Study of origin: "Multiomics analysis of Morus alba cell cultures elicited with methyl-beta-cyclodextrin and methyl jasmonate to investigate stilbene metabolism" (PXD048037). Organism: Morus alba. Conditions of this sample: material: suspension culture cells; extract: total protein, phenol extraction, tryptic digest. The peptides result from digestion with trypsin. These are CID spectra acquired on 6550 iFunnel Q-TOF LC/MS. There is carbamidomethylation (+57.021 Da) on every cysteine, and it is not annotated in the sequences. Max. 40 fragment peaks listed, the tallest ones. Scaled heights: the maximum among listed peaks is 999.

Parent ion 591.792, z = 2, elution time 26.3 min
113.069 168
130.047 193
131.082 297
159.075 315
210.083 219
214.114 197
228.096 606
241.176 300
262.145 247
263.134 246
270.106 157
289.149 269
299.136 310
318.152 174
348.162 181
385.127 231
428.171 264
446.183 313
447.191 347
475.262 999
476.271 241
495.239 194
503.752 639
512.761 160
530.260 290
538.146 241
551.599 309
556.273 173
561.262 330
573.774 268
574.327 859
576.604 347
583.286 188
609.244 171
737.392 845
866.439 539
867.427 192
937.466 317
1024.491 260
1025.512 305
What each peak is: 262.145 -> y2; 475.262 -> y4; 574.327 -> y5; 737.392 -> y6; 866.439 -> y7; 937.466 -> y8; 1024.491 -> y9; 512.761 -> y9^2+; 556.273 -> y10^2+; 159.075 -> b2; 446.183 -> b5; 609.244 -> b6; 503.752 -> y9-H2O^2+; 228.096 -> b3-H2O; 299.136 -> b4-H2O; 428.171 -> b5-H2O; 131.082 -> a2; 583.286 -> precursor-NH3^2+
Candidate peptides:
* ASSAEYVNVSR (99%)
Modified residues: none; Chemical formula: C49H79N15O19; Explained intensity: 58%; Backbone bonds with an ion: 8 of 10; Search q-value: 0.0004; Source protein: Elongation factor 1-delta (L484_005497, W9RY62); Location: 46-56; Order not fixed by the main ion series: N8-V9, S10-R11